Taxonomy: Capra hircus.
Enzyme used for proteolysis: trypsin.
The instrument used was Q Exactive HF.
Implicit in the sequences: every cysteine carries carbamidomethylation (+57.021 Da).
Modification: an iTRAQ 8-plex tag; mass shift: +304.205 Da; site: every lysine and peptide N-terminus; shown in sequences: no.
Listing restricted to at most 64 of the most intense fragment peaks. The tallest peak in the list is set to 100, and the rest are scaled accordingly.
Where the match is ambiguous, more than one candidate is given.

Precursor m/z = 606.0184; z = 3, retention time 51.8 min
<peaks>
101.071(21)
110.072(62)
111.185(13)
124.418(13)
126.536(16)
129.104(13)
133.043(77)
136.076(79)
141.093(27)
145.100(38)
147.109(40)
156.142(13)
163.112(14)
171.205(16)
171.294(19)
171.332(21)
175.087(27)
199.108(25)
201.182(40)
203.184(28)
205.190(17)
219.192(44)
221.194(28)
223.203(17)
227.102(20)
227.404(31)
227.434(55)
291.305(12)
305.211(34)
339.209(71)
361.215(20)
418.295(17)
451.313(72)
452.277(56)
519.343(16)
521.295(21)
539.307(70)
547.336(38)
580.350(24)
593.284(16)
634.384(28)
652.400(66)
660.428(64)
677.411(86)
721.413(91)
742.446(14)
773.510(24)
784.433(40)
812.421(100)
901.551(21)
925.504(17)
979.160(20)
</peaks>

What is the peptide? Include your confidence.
{"FSLCILTPEK": "99%"}

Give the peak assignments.
  812.421 b4
  677.411 y3
  133.043 imm C(cam)
  451.313 y1
  339.209 y3++
  539.307 b2
  652.400 b3
  452.277 b1
  305.211 cleaved tag
  634.384 b3-H2O
  580.350 y2
  521.295 b2-H2O
  925.504 b5

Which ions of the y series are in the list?
y1, y2 and y3.

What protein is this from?
Myosin phosphatase Rho-interacting protein (MPRIP, A0A452EW48), residues 117 to 126 (not unique: other genes encoding it, 10).

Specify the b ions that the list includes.
b1, b2, b3, b4 and b5.